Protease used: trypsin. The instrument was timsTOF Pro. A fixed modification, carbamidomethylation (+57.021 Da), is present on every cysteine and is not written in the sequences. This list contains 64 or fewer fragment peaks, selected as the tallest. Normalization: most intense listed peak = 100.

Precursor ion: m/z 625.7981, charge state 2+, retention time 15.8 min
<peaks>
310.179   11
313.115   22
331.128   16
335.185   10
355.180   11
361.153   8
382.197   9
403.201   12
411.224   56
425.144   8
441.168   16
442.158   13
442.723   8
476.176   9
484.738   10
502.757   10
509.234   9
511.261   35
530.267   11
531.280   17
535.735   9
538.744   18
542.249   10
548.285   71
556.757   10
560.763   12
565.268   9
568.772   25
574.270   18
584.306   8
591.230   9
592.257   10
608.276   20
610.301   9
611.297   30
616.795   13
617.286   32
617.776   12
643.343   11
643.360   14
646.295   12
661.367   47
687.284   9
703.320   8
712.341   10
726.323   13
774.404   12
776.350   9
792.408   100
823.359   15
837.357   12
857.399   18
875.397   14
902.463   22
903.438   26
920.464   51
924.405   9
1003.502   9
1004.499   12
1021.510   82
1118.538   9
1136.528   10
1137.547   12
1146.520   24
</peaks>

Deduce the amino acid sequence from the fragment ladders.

The 2+ precursor at m/z 625.7981 corresponds to a neutral mass of 1249.582 Da.

y ions: C-terminus first, starting mass water plus a proton (19.018):
y2 310.179: +291.161 = a gap, perhaps K + Y
y3 411.224: +101.045 = T
y4 548.285: +137.061 = H
y5 661.367: +113.082 = L/I
y6 792.408: +131.041 = M
y7 920.464: +128.056 = Q
y8 1021.510: +101.046 = T
y9 1136.528: +115.018 = D
From the last y ion up to MH+: 114.06 = N

The b-ion series, read from the N-terminus, with a start of 1.007 (one proton):
b(n) 331.128: +330.121 = an unassigned stretch
b(n) 703.320: +372.192 = an unassigned stretch

Combined: NDTQMLHT<gap 291.161>. These steps give only the mass of each gap. L = Leu or Ile.

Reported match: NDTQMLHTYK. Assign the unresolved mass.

- YK: calculated 291.158, observed 291.161
The peptide's calculated mass is 1249.576 Da.

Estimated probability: 99%
Matched peaks:
- y2+, 310.179
- b3-H2O+, 313.115
- b3+, 331.128
- int(TQM), 361.153
- y3+, 411.224
- b4-H2O+, 441.168
- b4-NH3+, 442.158
- y8-NH3++, 502.757
- y8++, 511.261
- y4-H2O+, 530.267
- y4+, 548.285
- y9++, 568.772
- precursor-H2O++, 616.795
- precursor-NH3++, 617.286
- y5-H2O+, 643.360
- y5+, 661.367
- b6+, 703.320
- y6-H2O+, 774.404
- y6+, 792.408
- y7-H2O+, 902.463
- y7-NH3+, 903.438
- y7+, 920.464
- b8-NH3+, 924.405
- y8-H2O+, 1003.502
- y8-NH3+, 1004.499
- y8+, 1021.510
- y9-H2O+, 1118.538
- y9+, 1136.528